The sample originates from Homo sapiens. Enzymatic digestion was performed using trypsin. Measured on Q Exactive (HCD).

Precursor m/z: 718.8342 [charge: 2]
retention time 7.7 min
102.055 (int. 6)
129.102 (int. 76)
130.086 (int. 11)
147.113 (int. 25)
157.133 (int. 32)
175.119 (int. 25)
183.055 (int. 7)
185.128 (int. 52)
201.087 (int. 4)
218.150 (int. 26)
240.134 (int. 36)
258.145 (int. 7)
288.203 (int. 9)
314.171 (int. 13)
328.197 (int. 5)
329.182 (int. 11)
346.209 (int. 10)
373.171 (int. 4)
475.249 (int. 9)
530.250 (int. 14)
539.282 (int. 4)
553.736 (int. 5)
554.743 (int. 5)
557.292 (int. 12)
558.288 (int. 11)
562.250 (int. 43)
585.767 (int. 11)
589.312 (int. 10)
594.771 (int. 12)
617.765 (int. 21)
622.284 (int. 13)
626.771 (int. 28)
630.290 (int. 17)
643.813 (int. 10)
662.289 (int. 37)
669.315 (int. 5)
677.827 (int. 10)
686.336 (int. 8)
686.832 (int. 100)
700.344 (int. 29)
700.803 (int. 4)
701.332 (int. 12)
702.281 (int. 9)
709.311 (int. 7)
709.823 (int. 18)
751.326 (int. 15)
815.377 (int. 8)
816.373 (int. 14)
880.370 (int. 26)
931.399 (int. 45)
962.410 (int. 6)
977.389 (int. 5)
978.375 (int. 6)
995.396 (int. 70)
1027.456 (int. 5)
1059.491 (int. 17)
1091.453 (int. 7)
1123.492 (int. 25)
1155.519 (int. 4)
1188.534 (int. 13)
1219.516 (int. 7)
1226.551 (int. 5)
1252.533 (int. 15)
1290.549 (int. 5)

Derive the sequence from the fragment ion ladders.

The precursor is at m/z 718.8342, its charge is 2+, and its neutral mass is 1435.654 Da.

y series, C-terminal residue first, counted from water plus a proton (19.018):
y1 147.113: +128.095 = K
y2 218.150: +71.037 = A
y3 346.209: +128.059 = Q
y4 475.249: +129.040 = E
y5 622.284: +147.035 = M(+15.99)
y6 751.326: +129.042 = E
y7 880.370: +129.044 = E
y8 995.396: +115.026 = D
y9 1123.492: +128.096 = K
y10 1252.533: +129.041 = E
Intact peptide (MH+) less the final y ion: 184.13 = a gap that could be A + L/I

In the b series, reading runs from the N-terminus and begins at a proton (1.007):
b2 185.128: +184.121 = a gap that could be A + L/I
b3 314.171: +129.043 = E
b5 557.292: +243.121 = a gap that could be D + K, or R + S
b6 686.336: +129.044 = E
b7 815.377: +129.041 = E
b8 962.410: +147.033 = M(+15.99)
b9 1091.453: +129.043 = E
b10 1219.516: +128.063 = Q
b11 1290.549: +71.033 = A
From the final b ion to the whole peptide (MH+ minus water): 128.10 = K

From these steps alone: <184.121>EKDEEM(ox)EQAK.

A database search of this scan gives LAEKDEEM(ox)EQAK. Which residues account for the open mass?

184.121 = LA (calculated 184.121)
The whole peptide comes to 1435.650 Da, against 1435.654 measured.

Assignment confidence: almost certain, 99%
What each peak is: 102.06 = imm. E, 129.10 = y1-H2O, 130.09 = y1-NH3, 147.11 = y1, 157.13 = a2, 185.13 = b2, 201.09 = int. AE, 218.15 = y2, 240.13 = int. EK-H2O, 258.15 = int. EK, 314.17 = b3, 328.20 = y3-H2O, 329.18 = y3-NH3, 346.21 = y3, 373.17 = int. EKD, 475.25 = y4, 530.25 = y9-CH4SO^2, 539.28 = b5-H2O, 553.74 = y9-NH3^2, 557.29 = b5, 558.29 = y5-CH4SO, 562.25 = y9^2, 594.77 = y10-CH4SO^2, 617.77 = y10-H2O^2, 622.28 = y5, 626.77 = y10^2, 630.29 = y11-CH4SO^2, 662.29 = y11^2, 686.34 = b6, 686.83 = precursor-CH4SO^2, 709.82 = precursor-H2O^2, 751.33 = y6, 815.38 = b7, 816.37 = y7-CH4SO, 880.37 = y7, 931.40 = y8-CH4SO, 962.41 = b8, 977.39 = y8-H2O, 978.38 = y8-NH3, 995.40 = y8, 1027.46 = b9-CH4SO, 1059.49 = y9-CH4SO, 1091.45 = b9, 1123.49 = y9, 1155.52 = b10-CH4SO, 1188.53 = y10-CH4SO, 1219.52 = b10, 1226.55 = b11-CH4SO, 1252.53 = y10, 1290.55 = b11